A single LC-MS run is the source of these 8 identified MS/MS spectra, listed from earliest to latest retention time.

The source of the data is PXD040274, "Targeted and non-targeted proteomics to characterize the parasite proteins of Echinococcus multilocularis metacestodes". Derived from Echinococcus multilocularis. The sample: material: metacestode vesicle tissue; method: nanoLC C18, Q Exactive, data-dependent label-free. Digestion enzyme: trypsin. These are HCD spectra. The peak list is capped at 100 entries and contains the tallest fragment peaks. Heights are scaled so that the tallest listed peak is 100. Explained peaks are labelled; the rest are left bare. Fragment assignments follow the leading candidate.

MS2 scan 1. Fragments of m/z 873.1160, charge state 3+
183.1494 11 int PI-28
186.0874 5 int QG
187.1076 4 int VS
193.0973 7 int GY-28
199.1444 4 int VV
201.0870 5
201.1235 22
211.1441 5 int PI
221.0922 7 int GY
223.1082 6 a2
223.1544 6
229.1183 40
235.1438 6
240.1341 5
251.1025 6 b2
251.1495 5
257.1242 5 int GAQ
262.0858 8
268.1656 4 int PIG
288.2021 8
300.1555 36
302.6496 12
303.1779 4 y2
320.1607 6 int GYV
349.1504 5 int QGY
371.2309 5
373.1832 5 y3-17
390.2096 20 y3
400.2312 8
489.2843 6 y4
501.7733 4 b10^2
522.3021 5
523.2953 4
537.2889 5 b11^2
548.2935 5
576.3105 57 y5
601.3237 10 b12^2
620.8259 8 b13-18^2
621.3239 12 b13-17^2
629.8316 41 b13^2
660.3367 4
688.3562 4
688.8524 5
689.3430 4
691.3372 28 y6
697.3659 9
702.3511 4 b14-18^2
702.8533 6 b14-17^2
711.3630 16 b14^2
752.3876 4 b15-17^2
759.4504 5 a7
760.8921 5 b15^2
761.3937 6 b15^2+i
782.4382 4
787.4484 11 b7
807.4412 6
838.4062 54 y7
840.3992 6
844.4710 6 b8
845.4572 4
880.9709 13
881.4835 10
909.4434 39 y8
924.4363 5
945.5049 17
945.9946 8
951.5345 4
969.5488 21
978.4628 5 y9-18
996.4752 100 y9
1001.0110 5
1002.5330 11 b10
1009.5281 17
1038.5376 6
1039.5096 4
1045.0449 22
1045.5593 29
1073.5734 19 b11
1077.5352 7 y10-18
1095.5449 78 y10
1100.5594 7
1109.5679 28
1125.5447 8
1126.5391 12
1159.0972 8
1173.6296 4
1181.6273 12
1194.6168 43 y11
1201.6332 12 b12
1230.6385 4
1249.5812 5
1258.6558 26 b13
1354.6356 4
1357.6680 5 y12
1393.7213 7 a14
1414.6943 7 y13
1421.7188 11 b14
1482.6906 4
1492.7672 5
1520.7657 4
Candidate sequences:
1) YSGLRPIGTGAQGYVVSAFDSVSQR selected as M+2: 99%
Monoisotopic mass: 2614.3140 Da
Order taken from the database: Y1-S2, G3-I7, T9-G10, Q24-R25

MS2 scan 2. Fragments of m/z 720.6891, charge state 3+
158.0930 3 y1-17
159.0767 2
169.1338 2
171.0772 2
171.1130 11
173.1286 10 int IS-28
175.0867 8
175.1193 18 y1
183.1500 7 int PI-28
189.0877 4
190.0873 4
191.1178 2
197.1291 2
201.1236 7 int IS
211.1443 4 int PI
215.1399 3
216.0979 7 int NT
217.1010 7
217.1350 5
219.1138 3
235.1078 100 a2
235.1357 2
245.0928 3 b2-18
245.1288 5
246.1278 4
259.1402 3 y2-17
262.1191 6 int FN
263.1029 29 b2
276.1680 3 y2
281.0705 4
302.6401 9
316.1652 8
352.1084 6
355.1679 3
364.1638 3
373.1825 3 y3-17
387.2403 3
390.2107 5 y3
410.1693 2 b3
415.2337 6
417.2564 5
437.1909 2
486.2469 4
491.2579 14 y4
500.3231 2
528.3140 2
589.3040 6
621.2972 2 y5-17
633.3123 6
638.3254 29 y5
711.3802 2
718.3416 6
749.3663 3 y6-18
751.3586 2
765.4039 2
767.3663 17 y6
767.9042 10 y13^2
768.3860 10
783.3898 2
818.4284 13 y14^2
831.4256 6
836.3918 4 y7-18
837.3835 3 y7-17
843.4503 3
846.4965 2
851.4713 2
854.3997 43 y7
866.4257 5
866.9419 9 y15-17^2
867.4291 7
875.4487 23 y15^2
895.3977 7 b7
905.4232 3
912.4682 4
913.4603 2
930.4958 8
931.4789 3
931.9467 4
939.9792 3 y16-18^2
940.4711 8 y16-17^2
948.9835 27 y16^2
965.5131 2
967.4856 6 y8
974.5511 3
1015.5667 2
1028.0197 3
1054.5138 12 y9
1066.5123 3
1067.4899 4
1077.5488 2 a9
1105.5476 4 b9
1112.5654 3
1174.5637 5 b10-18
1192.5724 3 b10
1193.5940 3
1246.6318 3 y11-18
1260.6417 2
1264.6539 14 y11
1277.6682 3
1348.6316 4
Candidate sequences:
1) DFFNTNRPISISEFTNTR selected as M+1: 99%
Monoisotopic mass: 2158.0443 Da
Order taken from the database: D1-F2, N6-R7, P8-I9

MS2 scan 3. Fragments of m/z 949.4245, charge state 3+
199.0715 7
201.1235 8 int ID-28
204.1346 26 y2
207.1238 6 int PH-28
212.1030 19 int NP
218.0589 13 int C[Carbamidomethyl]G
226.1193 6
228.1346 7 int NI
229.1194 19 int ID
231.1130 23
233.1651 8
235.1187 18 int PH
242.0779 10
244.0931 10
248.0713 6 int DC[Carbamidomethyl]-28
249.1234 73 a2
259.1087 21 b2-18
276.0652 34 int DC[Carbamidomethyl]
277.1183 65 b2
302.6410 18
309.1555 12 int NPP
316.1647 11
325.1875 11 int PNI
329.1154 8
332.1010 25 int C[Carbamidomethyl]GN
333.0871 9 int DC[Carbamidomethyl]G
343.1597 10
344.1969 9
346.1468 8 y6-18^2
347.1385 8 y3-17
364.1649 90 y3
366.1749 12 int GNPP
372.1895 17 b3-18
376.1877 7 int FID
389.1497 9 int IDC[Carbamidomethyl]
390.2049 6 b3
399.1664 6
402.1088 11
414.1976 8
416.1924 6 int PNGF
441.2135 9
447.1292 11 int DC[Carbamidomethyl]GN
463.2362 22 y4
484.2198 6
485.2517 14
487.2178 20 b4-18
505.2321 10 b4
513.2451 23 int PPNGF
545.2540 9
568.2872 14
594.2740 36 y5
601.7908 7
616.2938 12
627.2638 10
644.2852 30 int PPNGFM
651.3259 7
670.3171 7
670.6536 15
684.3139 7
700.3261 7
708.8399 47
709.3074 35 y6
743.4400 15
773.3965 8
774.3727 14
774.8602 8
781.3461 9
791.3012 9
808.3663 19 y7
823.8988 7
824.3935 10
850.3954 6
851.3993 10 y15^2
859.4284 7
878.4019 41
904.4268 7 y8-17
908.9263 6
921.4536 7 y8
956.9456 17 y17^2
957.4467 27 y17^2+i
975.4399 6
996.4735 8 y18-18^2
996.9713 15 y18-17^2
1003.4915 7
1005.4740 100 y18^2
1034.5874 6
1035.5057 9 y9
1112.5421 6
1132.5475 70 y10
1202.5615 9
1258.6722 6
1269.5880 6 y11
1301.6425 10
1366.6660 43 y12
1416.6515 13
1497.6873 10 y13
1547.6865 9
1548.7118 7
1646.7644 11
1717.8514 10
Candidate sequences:
1) EFIDC[Carbamidomethyl]GNPPNGFMPHPNIVDMVC[Carbamidomethyl]GK selected as M+1: 95%
Monoisotopic mass: 2844.2492 Da
Order taken from the database: E1-F2, C5-N7, P9-N10, G11-F12, G24-K25

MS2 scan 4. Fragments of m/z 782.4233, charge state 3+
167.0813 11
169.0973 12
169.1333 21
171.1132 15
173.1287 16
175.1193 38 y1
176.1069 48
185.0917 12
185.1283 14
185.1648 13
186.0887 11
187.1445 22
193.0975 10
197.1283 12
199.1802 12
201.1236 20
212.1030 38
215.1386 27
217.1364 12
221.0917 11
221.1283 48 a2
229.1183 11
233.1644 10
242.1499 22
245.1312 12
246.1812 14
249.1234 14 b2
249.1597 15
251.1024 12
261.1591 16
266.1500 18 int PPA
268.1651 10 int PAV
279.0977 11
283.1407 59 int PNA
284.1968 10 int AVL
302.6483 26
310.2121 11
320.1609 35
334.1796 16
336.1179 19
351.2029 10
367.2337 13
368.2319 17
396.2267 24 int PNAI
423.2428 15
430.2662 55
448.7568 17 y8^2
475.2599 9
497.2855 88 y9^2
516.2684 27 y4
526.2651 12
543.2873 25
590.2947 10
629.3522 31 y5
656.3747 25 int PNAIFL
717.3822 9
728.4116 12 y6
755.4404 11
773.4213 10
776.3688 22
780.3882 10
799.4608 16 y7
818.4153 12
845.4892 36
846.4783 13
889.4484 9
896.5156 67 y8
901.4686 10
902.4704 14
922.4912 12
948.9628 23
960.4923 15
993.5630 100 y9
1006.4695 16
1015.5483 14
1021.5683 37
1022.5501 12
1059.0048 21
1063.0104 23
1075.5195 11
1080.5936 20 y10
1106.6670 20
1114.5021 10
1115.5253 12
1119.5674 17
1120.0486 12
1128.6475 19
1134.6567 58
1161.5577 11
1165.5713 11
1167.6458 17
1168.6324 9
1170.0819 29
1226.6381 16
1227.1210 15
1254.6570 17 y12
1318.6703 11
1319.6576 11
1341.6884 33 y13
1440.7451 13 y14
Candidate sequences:
1) FTPNAIFLVSSSSPPAVLGHFR selected as M+1: 98%
Monoisotopic mass: 2343.2376 Da
Order taken from the database: F1-T2, P3-L8, G19-F21

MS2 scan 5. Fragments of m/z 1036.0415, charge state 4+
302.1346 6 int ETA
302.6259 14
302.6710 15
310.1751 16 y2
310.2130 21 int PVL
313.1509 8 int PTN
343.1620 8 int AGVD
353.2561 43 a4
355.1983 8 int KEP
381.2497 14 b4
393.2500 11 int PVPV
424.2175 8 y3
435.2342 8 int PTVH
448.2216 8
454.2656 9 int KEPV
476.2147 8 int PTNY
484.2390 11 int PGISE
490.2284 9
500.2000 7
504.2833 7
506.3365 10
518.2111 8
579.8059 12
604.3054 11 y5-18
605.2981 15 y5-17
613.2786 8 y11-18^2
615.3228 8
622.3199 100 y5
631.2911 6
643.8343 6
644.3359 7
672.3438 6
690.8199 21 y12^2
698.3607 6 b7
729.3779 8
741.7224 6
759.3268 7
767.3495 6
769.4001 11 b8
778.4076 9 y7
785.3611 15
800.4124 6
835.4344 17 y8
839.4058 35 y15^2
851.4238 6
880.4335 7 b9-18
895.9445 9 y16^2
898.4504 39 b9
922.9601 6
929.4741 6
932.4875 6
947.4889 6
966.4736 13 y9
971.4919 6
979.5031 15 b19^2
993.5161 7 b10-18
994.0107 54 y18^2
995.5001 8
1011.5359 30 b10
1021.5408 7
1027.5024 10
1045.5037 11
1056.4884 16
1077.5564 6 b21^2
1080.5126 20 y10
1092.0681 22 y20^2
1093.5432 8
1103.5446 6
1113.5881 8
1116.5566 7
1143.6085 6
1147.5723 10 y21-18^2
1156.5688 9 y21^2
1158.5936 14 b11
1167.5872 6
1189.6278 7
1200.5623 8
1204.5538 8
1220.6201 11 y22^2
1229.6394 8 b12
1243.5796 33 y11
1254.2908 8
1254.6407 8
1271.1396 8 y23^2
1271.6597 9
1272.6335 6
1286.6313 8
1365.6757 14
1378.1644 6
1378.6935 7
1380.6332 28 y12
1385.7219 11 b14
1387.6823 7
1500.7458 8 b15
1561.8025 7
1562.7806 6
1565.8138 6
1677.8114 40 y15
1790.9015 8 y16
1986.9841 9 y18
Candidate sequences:
1) LPGISETAEIFAGVDVTKEPVPVLPTVHYNMGGVPTNYK selected as M+1: 99%
Monoisotopic mass: 4139.1289 Da
Order taken from the database: L1-I4, S5-T7, G13-V14, P20-V21, P22-V23, P25-V27, G33-V34, P35-T36, Y38-K39

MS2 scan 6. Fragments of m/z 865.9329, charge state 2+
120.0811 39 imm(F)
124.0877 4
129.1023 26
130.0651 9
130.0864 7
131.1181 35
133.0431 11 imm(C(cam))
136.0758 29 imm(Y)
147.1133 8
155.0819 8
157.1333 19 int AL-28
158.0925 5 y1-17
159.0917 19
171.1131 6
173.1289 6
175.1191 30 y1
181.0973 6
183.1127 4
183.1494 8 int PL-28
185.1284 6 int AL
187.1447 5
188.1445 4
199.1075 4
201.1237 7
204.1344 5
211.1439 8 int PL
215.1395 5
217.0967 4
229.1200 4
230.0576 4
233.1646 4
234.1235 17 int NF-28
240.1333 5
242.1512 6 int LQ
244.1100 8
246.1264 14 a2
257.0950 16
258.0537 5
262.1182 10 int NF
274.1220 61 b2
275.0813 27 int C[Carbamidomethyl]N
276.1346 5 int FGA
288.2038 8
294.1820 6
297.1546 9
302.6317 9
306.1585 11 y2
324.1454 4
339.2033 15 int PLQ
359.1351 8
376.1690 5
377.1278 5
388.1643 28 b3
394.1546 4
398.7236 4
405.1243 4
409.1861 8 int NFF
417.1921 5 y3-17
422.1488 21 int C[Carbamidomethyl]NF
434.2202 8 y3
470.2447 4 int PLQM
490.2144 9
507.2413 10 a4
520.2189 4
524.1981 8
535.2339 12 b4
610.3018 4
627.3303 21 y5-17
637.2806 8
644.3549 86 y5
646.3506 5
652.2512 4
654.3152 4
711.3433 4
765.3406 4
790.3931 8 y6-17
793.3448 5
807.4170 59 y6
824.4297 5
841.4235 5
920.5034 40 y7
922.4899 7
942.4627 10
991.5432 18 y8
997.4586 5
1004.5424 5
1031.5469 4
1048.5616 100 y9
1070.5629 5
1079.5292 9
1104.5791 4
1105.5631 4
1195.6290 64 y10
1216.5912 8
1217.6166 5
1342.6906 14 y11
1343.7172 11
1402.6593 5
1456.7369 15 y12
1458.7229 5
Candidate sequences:
1) LC[Carbamidomethyl]NFFGALYPLQMR selected as M+1: 99%
Monoisotopic mass: 1728.8480 Da
Order taken from the database: L1-C2, P10-L11

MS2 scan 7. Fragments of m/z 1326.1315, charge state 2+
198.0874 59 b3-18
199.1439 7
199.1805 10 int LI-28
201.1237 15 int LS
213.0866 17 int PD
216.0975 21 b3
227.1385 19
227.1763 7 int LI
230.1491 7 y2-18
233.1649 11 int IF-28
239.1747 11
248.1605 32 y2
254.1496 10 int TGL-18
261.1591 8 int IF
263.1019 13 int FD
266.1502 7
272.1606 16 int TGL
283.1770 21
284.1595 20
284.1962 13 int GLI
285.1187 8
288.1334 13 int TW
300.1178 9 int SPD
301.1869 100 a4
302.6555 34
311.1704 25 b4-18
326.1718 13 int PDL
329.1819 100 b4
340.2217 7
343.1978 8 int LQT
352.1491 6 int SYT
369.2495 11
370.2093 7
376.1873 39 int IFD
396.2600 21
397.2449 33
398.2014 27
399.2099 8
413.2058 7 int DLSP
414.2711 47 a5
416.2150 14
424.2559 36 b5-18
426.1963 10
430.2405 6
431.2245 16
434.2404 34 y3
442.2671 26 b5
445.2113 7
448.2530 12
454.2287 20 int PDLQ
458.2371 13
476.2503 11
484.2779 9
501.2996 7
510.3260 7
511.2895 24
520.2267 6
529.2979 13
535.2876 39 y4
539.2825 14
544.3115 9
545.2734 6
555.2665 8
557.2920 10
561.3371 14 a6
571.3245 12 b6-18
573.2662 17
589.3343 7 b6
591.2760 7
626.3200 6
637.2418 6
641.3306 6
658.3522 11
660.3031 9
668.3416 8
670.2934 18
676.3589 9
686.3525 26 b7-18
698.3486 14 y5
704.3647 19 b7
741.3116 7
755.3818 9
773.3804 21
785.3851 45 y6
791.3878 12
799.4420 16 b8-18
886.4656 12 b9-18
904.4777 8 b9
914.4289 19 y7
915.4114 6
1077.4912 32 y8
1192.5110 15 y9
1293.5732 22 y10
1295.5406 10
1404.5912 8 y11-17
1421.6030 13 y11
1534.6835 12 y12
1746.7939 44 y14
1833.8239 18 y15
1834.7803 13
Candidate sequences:
1) GTGLIFDLSPDLQTDYESYTWTK selected as M+1: 99%
Monoisotopic mass: 2649.2486 Da
Order taken from the database: G1-G3, P10-D11, T22-K23

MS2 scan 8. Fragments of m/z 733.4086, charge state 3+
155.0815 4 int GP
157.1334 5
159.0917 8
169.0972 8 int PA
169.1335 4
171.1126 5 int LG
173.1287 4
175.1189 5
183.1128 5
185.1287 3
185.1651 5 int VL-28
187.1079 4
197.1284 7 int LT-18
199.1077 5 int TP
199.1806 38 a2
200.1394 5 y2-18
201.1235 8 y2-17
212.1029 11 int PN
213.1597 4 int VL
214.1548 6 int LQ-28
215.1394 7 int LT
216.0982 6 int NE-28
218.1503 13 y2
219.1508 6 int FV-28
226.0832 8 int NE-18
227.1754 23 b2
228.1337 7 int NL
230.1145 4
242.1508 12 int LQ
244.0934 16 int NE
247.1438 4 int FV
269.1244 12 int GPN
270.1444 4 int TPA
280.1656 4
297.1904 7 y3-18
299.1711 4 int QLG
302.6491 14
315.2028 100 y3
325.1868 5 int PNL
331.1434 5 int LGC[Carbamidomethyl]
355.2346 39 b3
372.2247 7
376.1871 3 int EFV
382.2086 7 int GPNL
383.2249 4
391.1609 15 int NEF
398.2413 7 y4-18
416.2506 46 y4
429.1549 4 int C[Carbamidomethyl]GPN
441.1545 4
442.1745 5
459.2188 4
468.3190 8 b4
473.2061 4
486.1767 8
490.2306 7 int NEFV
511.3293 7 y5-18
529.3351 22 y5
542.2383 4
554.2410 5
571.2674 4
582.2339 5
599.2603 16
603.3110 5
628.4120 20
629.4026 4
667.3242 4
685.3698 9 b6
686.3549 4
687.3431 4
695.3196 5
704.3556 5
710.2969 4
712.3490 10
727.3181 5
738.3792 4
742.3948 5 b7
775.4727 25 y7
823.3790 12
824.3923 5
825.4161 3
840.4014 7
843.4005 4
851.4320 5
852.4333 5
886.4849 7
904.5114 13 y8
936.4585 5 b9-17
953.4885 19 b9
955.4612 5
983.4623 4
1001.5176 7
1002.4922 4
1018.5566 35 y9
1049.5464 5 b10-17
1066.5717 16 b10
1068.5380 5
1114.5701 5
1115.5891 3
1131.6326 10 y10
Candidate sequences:
1) LLQLGC[Carbamidomethyl]GPNLLNEFVLTPAK selected as M+1: 99%
Monoisotopic mass: 2196.1977 Da
Order taken from the database: G5-C6, P8-N9, F14-V15, A19-K20